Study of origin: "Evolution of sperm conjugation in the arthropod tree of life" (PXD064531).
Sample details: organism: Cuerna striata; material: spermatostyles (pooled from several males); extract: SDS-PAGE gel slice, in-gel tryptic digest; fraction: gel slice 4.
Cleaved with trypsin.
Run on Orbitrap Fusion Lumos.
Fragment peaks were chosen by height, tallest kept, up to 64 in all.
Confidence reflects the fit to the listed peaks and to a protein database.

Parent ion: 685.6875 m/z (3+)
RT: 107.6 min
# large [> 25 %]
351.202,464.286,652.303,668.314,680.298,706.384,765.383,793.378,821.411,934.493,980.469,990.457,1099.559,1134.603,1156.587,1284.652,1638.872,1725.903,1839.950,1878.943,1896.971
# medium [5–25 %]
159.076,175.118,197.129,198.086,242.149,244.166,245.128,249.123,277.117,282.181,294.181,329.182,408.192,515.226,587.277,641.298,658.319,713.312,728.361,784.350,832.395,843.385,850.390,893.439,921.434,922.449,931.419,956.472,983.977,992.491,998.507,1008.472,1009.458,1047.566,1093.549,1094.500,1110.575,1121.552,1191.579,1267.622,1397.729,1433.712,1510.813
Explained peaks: none
Match: unidentified